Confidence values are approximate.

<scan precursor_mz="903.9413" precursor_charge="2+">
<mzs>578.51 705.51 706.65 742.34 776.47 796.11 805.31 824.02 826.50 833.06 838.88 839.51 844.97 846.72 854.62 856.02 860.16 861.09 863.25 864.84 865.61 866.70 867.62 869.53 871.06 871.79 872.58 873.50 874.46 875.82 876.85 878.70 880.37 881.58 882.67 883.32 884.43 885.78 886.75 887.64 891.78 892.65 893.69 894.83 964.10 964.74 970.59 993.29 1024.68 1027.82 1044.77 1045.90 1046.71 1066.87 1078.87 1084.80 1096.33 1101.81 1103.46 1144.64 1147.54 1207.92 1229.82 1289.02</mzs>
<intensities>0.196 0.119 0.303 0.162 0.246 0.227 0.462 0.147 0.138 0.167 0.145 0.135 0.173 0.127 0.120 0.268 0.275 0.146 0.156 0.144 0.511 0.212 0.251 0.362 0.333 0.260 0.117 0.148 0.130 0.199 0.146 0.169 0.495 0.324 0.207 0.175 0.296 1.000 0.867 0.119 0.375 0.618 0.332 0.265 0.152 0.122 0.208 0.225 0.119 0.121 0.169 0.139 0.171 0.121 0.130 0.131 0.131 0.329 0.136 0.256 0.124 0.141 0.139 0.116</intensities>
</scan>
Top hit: VVLSNSEDASVQSQSEK - highly likely
Modifications: none
Formula: C73H123N21O32
Monoisotopic mass: 1805.8643 Da
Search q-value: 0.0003
Source protein: Myb/SANT-like DNA-binding domain-containing protein (SELMODRAFT_419055, D8S7P2)
Protein positions: 187-203
Measured neutral mass: 1805.868 Da
Order not fixed by the main ion series: V2-S6, D8-A9, S10-V11, S13-K17
Fragment ions:
578.51 → y5
706.65 → y6
805.31 → y15^2 or y7
826.50 → b8-H2O
854.62 → y16^2
892.65 → y8
893.69 → y8+i
1078.87 → y10
1084.80 → b11-NH3
1101.81 → b11
1207.92 → y11
1229.82 → b12

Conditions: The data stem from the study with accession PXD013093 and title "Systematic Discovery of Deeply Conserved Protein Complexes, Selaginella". Source species: Selaginella moellendorffii. Sample details: run type: fraction series; material: green tissue; extract: native protein extract, size exclusion chromatography; fraction: SEC fraction 06. Peptides were generated by digestion with trypsin. Which instrument? Orbitrap Fusion Lumos. Fragment tolerance: 0.5 m/z.